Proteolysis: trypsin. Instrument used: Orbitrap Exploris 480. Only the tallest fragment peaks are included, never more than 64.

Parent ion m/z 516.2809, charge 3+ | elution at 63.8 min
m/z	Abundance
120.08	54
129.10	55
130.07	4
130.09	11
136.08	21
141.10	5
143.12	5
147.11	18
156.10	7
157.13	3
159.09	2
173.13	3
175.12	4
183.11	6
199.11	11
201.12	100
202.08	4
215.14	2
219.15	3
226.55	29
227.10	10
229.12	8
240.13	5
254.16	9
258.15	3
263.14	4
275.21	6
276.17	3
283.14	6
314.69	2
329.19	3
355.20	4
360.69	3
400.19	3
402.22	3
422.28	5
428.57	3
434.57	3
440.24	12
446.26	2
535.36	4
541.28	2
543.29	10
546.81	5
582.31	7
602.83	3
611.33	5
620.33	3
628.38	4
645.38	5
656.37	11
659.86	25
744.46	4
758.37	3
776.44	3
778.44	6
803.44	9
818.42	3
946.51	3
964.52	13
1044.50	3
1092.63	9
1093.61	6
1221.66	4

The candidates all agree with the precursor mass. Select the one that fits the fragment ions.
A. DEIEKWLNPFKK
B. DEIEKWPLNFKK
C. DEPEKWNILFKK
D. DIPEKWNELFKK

Option D, DIPEKWNELFKK. Totals of matched b and y ions: 3 for A, 3 for B, 4 for C and 12 for D.

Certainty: 0.99
Fragment matches:
m/z 147.11: y1
m/z 275.21: y2
m/z 422.28: y3
m/z 535.36: y4
m/z 778.44: y6
m/z 964.52: y7
m/z 1092.63: y8
m/z 546.81: y8 2+
m/z 1221.66: y9
m/z 611.33: y9 2+
m/z 659.86: y10 2+
m/z 440.24: y10 3+
m/z 229.12: b2
m/z 129.10: y1-H2O
m/z 130.09: y1-NH3
m/z 946.51: y7-H2O
m/z 602.83: y9-NH3 2+
m/z 201.12: a2
m/z 199.11: int. PE-CO
m/z 227.10: int. PE
m/z 276.17: int. FK
m/z 355.20: int. PEK
m/z 541.28: int. PEKW
m/z 120.08: F immonium
m/z 159.09: W immonium